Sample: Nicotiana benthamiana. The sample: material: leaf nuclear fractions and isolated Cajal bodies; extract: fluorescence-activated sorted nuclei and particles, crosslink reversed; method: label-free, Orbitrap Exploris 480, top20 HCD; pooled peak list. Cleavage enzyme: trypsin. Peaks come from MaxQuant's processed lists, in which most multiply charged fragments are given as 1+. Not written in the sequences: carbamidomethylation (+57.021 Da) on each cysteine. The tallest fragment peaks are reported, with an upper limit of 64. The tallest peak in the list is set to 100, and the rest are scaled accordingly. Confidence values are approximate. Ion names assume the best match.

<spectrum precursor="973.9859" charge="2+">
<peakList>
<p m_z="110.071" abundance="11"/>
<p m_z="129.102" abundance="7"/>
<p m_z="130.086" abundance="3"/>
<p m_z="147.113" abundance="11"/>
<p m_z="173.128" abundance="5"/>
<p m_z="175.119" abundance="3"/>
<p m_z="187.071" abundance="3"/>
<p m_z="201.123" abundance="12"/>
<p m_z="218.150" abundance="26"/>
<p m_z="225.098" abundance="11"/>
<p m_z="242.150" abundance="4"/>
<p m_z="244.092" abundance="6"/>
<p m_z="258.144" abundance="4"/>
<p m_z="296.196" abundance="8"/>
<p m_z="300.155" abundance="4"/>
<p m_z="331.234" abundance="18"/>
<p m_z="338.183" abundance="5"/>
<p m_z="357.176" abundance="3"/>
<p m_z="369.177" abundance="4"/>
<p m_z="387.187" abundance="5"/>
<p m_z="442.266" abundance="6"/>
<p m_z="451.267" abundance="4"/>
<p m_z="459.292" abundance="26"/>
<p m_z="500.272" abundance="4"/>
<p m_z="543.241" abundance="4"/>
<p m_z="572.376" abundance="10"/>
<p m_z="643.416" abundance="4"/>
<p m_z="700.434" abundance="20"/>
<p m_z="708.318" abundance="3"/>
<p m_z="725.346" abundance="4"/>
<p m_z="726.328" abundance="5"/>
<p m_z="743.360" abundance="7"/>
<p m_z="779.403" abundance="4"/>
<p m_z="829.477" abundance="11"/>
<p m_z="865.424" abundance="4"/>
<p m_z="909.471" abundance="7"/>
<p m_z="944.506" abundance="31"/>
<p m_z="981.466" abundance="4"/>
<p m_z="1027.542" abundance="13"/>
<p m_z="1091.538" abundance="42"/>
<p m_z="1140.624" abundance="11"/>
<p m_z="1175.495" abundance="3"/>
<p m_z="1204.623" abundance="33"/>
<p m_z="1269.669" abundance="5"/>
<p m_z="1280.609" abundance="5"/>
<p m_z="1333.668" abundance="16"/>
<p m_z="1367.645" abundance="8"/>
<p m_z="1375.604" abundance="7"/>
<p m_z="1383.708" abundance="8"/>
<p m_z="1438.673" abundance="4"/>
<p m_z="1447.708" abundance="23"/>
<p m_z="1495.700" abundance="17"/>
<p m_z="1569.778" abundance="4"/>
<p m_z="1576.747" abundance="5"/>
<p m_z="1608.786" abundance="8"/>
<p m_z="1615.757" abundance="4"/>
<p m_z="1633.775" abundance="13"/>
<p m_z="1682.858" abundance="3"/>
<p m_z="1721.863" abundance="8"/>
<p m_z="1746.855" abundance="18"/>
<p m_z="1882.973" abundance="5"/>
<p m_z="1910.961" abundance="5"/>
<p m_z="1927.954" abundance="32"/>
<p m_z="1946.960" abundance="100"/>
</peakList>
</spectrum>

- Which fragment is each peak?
  y1 +K 147.113, y2 +A 218.150, y3 +I 331.234, y4 +Q 459.292, y5 +I 572.376, y6 +A 643.416, y7 +G 700.434, y8 +E 829.477, y9 +D 944.506, y10 +M[Oxidation] 1091.538, y11 +L 1204.623, y12 +E 1333.668, y13 +N 1447.708, y14 +E 1576.747, y15 +G 1633.775, y16 +L 1746.855, b2 +LS 201.123, b5 +LGE 500.272, b7 +NE 743.360, b13 1375.604, y1-H2O 129.102, y1-NH3 130.086, y4-NH3 442.266, y10-CH4SO 1027.542, y11-CH4SO 1140.624, y12-CH4SO 1269.669, y13-CH4SO 1383.708, y15-CH4SO 1569.778, y15-H2O 1615.757, y16-CH4SO 1682.858, y16-NH3^2 865.424, b3-H2O 296.196, b7-H2O 725.346, b7-NH3 726.328, a2 173.128, int(GE) 187.071, int(IQ) 242.150, int(EN) 244.092, int(SLG) 258.144, int(LGE) 300.155, int(NEL) 357.176, int(SLGE) 387.187

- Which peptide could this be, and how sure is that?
  LSLGENELM[Oxidation]DEGAIQIAK
Confidence: 99%

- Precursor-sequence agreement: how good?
  The expected m/z is 973.9906, making the error -4.8 ppm.

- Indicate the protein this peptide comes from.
  Ran GTPase activating protein (ranGAP2, A7M8K5), residues 325 to 342.